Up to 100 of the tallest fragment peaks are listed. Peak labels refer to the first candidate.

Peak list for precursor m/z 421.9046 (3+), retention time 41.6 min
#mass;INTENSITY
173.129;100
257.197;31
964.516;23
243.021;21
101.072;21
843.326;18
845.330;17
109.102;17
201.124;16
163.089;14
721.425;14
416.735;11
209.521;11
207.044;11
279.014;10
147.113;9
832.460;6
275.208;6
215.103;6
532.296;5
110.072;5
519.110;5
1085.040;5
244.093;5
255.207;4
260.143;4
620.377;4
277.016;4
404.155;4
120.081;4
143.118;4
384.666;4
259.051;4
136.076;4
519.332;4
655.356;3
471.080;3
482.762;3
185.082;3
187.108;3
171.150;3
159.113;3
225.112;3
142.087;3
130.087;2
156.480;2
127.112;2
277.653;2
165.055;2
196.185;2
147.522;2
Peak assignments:
ion	m/z
y1+	147.11
y2+	275.21
y4+	519.33
y5+	620.38
y6+	721.43
y8+	964.52
y8++	482.76
y9++	532.30
b2+	201.12
y1-NH3+	130.09
y2-H2O+	257.20
y7-NH3+	832.46
y7-NH3++	416.74
a2+	173.13
int VD-CO	187.11
int VD	215.10
int DQ	244.09
int MK	260.14
immonium Q	101.07
Proposed sequence: TVVDQTTLMKK 99%
Modified residues: none; Calculated mass: 1262.6904 Da; Intensity explained: 58%; Cleavages seen: 7 of 10; Protein match: Transformation/transcription domain-associated protein (TRRAP, Q9Y4A5); Protein's organism: Homo sapiens; Neutral mass: 1262.692 Da; Order not fixed by the main ion series: T1-V2, D4-Q5, L8-M9

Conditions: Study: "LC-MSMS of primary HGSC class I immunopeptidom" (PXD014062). The specimen is from Homo sapiens. Sample conditions: material: ovarian tumor tissue; clinical group: high-grade serous ovarian carcinoma; extract: MHC class I immunoprecipitated peptides (W6/32). Digestion: none; peptides measured without protease treatment. Instrument for these spectra: Q Exactive HF.